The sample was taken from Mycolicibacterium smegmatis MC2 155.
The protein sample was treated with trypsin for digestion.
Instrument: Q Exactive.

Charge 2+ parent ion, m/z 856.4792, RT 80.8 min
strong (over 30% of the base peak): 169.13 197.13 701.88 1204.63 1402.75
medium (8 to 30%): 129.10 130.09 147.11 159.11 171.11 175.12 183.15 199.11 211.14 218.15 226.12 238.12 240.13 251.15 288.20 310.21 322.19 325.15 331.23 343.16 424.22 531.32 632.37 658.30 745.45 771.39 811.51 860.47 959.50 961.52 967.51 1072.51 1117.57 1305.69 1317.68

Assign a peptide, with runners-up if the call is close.
VPIPTGSVTDLTAELAK
Match confidence: almost certain

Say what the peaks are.
197.13	b2
1402.75	y14
169.13	a2
701.88	y14^2
961.52	y9
183.15	int(PI-28)
745.45	y7
171.11	int(PT-28)
129.10	y1-18
1305.69	y13
632.37	y6
147.11	y1
199.11	int(PT)
218.15	y2
343.16	int(PTGS)
310.21	b3
331.23	y3
211.14	int(PI)
860.47	y8
130.09	y1-17
531.32	y5
967.51	b10

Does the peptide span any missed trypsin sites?
There are none.

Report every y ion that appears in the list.
y1, y2, y3, y5, y6, y7, y8, y9, y13 and y14.